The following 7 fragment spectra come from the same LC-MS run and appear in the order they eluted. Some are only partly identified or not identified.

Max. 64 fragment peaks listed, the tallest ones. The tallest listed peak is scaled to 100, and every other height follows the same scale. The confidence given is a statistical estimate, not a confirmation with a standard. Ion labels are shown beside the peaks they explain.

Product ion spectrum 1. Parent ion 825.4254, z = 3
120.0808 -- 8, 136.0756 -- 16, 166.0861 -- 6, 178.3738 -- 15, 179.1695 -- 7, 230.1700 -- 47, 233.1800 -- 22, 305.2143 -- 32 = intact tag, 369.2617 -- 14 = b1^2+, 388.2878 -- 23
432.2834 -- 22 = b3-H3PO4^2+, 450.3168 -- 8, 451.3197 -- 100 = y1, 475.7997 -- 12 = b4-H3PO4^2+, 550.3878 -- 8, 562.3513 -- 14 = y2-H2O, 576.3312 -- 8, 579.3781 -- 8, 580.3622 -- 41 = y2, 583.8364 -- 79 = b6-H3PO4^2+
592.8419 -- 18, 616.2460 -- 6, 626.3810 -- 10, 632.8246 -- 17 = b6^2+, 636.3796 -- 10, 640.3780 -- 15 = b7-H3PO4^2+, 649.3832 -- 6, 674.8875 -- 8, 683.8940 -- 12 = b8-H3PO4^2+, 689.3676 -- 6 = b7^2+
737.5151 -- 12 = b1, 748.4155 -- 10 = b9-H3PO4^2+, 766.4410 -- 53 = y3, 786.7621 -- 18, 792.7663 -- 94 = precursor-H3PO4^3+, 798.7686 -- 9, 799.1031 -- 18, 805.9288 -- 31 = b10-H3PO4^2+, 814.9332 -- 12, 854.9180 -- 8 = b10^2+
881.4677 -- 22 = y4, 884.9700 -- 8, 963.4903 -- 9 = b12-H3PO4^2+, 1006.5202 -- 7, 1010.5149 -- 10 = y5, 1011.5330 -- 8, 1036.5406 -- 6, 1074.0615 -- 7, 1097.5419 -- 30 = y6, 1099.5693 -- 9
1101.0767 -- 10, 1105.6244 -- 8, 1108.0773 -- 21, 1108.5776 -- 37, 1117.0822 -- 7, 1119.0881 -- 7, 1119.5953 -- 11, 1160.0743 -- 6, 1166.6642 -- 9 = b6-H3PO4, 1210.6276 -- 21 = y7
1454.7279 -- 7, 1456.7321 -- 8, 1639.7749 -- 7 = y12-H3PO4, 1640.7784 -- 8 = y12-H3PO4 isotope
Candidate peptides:
1. (tmtpro)-K(tmtpro)GS(ph)STDISEDWEK(tmtpro) (0.95)
Elemental formula: C86[13C]21H172N19[15N]6O38P | Order taken from the database: G2-D6

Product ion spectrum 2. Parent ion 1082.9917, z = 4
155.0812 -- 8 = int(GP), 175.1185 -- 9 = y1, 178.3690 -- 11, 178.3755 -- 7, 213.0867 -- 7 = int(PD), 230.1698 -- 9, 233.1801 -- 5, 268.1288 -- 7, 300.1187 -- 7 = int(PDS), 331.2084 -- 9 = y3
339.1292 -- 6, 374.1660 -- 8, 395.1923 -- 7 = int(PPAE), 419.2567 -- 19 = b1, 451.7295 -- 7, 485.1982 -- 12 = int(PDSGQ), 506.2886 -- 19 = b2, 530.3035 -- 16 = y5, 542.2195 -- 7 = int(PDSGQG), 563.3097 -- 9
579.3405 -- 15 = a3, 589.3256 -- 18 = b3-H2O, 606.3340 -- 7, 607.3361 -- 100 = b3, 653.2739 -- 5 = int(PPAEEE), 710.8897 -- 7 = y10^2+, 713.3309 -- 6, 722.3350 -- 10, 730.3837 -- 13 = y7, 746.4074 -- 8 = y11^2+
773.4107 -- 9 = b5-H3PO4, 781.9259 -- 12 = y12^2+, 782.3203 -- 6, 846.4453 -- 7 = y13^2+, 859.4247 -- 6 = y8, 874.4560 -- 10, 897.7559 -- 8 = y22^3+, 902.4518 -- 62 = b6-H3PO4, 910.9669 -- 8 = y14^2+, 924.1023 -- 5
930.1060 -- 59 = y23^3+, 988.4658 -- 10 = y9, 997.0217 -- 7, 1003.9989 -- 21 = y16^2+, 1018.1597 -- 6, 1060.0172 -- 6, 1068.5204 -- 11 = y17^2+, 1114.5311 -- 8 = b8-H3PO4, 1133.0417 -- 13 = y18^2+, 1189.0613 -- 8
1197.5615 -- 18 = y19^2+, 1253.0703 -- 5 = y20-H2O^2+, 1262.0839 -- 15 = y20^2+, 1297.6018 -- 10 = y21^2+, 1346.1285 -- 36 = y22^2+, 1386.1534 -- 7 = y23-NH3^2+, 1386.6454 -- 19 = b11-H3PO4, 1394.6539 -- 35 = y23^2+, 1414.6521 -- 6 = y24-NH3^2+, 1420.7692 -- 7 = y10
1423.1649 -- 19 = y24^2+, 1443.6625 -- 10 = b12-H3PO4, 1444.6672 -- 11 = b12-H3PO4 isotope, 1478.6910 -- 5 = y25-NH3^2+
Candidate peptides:
1. (tmtpro)-NSTPS(ph)EPDSGQGPPAEEEEGEEEAAK(tmtpro)EEAEAQGVR (0.95)
Elemental formula: C162[13C]14H277N44[15N]4O76P | Order taken from the database: P4-Q11, G20-E21, A29-E30, A31-Q32, G33-V34

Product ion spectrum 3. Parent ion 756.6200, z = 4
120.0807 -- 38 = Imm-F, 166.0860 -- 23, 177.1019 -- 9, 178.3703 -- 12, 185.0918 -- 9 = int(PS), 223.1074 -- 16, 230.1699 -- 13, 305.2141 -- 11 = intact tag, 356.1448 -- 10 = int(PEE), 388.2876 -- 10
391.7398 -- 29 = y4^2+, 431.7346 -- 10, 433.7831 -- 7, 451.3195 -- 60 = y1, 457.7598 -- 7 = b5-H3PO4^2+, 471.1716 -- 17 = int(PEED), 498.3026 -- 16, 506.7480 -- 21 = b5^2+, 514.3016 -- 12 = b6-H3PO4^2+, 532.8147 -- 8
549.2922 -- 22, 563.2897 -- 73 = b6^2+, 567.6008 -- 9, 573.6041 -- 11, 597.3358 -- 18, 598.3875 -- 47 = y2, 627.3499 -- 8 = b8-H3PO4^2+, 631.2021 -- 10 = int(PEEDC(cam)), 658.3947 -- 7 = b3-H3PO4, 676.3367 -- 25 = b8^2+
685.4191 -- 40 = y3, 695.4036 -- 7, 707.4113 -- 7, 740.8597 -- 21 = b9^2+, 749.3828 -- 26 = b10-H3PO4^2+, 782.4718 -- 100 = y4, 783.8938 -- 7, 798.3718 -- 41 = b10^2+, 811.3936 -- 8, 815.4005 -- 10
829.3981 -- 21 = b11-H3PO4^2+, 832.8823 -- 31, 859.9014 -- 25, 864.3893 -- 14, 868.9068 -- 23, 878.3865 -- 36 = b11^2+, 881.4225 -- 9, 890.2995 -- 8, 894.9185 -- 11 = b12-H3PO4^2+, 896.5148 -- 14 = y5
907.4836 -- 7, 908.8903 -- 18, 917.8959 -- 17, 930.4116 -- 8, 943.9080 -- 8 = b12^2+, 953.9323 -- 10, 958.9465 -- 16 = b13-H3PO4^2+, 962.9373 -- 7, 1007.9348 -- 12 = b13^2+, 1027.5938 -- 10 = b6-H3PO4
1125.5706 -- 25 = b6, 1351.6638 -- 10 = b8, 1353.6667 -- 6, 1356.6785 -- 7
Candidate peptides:
1. (tmtpro)-RQS(ph)QQLPEEDC(cam)MQLNPSFK(tmtpro) (0.99)
Elemental formula: C113[13C]14H206N31[15N]4O43PS2 | Order taken from the database: R1-Q5, P7-E8

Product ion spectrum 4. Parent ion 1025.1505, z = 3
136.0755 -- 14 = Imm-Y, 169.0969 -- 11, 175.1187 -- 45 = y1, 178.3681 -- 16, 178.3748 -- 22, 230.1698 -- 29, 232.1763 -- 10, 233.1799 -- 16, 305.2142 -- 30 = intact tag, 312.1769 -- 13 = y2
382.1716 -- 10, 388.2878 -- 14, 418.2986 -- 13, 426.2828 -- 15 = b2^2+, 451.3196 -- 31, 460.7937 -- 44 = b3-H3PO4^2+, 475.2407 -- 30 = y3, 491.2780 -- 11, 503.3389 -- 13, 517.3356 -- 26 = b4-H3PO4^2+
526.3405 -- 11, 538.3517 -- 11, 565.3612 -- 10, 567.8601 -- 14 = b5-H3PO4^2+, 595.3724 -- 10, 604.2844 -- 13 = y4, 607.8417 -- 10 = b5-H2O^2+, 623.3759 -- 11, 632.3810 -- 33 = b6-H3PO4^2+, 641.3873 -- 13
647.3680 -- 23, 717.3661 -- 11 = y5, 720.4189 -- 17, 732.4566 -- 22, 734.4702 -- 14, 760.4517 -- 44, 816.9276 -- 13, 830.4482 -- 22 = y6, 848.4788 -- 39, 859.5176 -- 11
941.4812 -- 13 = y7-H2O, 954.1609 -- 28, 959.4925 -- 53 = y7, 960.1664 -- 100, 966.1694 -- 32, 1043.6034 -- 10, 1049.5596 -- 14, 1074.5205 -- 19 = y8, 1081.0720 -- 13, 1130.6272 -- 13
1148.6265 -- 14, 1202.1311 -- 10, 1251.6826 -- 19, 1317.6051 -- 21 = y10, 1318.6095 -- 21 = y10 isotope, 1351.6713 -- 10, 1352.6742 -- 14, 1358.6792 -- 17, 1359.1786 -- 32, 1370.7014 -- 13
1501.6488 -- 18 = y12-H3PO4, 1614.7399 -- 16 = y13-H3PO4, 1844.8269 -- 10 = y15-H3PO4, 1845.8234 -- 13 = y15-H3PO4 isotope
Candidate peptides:
1. (tmtpro)-K(tmtpro)NS(ph)ITEIS(ph)DNEDELLEYHR (0.98)
Elemental formula: C113[13C]14H205N29[15N]4O50P2 | Order taken from the database: K1-N2, S3-D9, N10-E11

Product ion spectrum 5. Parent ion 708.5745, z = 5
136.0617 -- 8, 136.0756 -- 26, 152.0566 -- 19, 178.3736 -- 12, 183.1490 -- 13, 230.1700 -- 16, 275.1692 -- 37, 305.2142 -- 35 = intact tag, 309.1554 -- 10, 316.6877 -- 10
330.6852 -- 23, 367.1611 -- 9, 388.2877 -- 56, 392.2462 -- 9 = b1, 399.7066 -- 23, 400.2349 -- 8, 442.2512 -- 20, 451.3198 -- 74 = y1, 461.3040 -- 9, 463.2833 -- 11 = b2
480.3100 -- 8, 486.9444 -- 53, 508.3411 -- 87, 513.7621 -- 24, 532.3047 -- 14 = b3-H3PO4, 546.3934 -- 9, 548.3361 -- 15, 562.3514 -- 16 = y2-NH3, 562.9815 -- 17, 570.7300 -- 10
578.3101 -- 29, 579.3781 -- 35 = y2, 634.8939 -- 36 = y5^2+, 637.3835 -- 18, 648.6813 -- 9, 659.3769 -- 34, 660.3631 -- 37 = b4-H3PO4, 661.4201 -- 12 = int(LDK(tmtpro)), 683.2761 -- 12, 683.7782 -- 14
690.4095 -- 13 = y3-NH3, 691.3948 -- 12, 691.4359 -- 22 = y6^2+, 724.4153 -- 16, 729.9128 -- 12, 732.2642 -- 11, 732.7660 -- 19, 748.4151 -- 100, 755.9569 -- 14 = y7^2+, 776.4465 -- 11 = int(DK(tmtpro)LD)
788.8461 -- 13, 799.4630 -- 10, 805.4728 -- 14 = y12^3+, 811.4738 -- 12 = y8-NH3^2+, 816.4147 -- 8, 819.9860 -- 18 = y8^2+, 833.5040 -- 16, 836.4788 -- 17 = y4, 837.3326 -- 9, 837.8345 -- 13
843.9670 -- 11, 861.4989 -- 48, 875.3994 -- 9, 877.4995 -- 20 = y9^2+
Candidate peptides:
1. (tmtpro)-SAS(ph)QSS(ph)LDK(tmtpro)LDQELK(tmtpro)EQQK(tmtpro) (0.55)
2. (tmtpro)-SAS(ph)QS(ph)SLDK(tmtpro)LDQELK(tmtpro)EQQK(tmtpro) (0.40)
The fragments leave the site open.

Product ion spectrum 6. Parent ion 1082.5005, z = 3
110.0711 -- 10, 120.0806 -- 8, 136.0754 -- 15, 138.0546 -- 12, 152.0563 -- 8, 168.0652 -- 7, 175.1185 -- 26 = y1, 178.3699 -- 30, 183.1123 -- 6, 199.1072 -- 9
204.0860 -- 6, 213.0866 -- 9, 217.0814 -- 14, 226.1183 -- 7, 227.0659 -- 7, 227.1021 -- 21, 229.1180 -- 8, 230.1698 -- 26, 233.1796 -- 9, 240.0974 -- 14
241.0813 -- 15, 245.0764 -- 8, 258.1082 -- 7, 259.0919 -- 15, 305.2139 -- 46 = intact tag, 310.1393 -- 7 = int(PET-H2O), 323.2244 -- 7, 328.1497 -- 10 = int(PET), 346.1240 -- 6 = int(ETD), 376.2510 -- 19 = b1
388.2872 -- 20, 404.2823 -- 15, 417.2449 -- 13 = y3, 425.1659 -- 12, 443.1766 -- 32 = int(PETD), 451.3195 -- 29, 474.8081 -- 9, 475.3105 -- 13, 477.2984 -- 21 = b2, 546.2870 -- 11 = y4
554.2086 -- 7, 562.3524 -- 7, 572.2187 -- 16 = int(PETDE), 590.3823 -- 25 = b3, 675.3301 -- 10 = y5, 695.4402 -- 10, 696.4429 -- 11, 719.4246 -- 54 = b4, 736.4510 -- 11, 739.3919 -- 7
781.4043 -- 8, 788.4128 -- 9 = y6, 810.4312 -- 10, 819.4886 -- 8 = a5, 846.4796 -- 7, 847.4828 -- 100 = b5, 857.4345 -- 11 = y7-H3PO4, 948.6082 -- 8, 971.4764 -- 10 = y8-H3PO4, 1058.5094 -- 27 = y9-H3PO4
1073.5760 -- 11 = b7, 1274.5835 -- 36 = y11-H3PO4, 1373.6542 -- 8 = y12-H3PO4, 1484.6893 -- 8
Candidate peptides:
1. (tmtpro)-ATLEQPETDEVEQVSESNS(ph)IEELER (0.98)
Elemental formula: C125[13C]7H215N32[15N]2O58P | Order taken from the database: P6-E7, T8-S19, L23-E24

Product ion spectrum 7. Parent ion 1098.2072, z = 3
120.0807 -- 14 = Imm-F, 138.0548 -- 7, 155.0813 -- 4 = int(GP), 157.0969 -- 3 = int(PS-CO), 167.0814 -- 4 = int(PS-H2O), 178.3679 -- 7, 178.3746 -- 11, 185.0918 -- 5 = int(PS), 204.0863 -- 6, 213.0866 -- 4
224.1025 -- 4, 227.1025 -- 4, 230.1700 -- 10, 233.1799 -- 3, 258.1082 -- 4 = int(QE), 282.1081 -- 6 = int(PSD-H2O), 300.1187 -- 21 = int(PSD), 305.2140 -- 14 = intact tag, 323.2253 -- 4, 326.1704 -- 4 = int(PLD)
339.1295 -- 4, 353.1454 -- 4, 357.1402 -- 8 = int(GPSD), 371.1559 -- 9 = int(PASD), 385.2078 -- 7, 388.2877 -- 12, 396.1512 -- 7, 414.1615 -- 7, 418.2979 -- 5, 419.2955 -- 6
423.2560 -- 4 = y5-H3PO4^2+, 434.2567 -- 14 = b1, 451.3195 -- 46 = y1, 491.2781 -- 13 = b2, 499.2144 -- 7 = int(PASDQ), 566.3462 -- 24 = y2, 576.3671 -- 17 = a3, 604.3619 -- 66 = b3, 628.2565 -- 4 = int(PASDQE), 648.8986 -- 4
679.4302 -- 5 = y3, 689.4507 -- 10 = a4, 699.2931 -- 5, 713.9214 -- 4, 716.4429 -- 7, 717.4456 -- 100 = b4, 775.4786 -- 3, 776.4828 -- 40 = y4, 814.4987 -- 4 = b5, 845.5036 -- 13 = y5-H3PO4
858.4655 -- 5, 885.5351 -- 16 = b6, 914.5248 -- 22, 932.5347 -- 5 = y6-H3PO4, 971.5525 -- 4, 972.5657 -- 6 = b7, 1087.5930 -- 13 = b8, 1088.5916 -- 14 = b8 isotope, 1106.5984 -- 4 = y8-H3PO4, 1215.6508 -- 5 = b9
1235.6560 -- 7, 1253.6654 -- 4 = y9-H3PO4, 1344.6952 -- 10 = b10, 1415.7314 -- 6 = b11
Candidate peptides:
1. (tmtpro)-EGLLPASDQEAGGPSDIFSSSS(ph)PLDK(tmtpro) (0.98)
Elemental formula: C127[13C]14H225N30[15N]4O53P | Order taken from the database: G12-S22

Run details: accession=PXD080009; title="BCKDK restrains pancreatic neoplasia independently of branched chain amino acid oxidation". The specimen is from Mus musculus. Conditions of this sample: material: pancreas tissue; extract: phosphopeptide enrichment (Fe-NTA). enzyme=trypsin. Mass spectrometer Orbitrap Fusion Lumos, fragmentation HCD.